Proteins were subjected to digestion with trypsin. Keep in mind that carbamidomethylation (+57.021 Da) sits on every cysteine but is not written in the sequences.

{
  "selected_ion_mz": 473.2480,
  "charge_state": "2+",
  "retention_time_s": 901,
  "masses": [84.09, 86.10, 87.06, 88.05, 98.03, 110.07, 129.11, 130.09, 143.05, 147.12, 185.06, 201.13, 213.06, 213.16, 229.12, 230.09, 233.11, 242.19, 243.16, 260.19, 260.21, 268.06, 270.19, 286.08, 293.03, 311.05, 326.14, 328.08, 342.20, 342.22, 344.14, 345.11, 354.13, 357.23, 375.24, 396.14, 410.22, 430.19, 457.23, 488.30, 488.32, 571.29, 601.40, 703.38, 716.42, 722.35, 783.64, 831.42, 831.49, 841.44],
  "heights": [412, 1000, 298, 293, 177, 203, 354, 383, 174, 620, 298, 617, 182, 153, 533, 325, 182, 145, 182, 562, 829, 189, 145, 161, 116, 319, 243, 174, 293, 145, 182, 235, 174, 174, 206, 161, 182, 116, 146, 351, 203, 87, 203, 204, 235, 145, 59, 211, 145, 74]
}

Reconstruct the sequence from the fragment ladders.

Neutral mass 944.481 Da (precursor m/z 473.2480, 2+).

Starting from water plus a proton (19.018), the y series reads from the C-terminus:
y1 147.12: +128.10 = K
y2 260.19: +113.07 = L/I
y3 375.24: +115.05 = D
y5 601.40: +226.16 = maybe L/I + L/I
y6 716.42: +115.02 = D
From the last y ion to the whole peptide (MH+): 229.07 = possibly D + N

Series: b; read from: N-terminus; start: a proton (1.007):
b2 230.09: +229.08 = possibly D + N
b3 345.11: +115.02 = D
b5 571.29: +226.18 = maybe L/I + L/I
Remainder from the last b ion to MH+ minus water: 356.19 = a gap, left open

Together the steps give [229.08]D[226.18]DLK, with each open stretch written as its mass. I and L are not distinguished.

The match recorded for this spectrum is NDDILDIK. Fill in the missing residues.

ND accounts for the 229.08 gap (calc. 229.070).
IL accounts for the 226.18 gap (calc. 226.168).
Calculated mass 944.481 Da; observed 944.481 Da.

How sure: 0.99
Fragment matches:
130.09,y1-NH3+
147.12,y1+
213.06,b2-NH3+
230.09,b2+
242.19,y2-H2O+
260.19,y2+
328.08,b3-NH3+
345.11,b3+
357.23,y3-H2O+
375.24,y3+
457.23,int(DDIL)
488.30,y4+
571.29,b5+
601.40,y5+
716.42,y6+
831.42,y7+